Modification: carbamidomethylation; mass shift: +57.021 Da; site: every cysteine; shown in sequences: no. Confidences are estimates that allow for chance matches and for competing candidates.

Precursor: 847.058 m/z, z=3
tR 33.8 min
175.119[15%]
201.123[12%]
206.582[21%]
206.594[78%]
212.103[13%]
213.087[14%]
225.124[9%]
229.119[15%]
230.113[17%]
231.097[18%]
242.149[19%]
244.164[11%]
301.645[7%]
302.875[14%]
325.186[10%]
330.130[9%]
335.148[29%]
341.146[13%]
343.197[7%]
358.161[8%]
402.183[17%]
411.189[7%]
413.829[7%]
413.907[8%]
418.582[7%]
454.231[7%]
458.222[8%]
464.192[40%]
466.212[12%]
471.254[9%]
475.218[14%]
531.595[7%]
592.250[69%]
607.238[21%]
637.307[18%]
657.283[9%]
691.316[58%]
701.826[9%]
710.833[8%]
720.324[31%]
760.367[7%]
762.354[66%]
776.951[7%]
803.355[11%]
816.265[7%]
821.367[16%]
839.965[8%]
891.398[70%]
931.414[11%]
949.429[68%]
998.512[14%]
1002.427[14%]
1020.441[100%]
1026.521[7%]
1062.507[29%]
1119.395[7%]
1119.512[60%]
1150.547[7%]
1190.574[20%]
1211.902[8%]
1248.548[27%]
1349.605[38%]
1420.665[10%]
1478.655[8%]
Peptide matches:
1. KM(ox)ESDLTQLQTEVEEAVQECR (99%)
Theoretical neutral mass: 2538.1578 Da
Explained intensity: 81%
Cleavages seen: 16 of 20
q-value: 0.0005
Source protein: Myosin-6 (Myh6, Q02566)
Protein's organism: Mus musculus
Measured neutral mass: 2538.152 Da
Order not fixed by the main ion series: K1-D5
Interpreted peaks: 175.119 y(1) | 335.148 y(2) | 464.192 y(3) | 592.250 y(4) | 691.316 y(5) | 762.354 y(6) | 891.398 y(7) | 1020.441 y(8) | 1119.512 y(9) | 1248.548 y(10) | 1349.605 y(11) | 607.238 b(5) | 720.324 b(6) | 821.367 b(7) | 411.189 b(7)²⁺ | 949.429 b(8) | 475.218 b(8)²⁺ | 1062.507 b(9) | 1190.574 b(10) | 1420.665 b(12) | 710.833 b(12)²⁺ | 760.367 b(13)²⁺ | 1002.427 y(8)-H2O | 803.355 b(7)-H2O | 402.183 b(7)-H2O²⁺ | 931.414 b(8)-H2O | 466.212 b(8)-H2O²⁺ | 998.512 b(9)-CH4SO | 637.307 b(11)-H2O²⁺ | 701.826 b(12)-H2O²⁺ | 201.123 int DL-CO | 212.103 int TQ-H2O | 213.087 int TE-H2O | 229.119 int DL | 230.113 int TQ | 231.097 int TE | 242.149 int QL | 325.186 int LTQ-H2O | 330.130 int EEA | 343.197 int LTQ | 358.161 int EVE | 458.222 int DLTQ | 471.254 int TQLQ

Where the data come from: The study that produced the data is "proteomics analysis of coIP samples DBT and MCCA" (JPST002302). Source species: Mus musculus. Experimental condition: treatment: IgG control pull-down. Protein digestion was performed with trypsin. How were the spectra acquired? On Q Exactive, using HCD.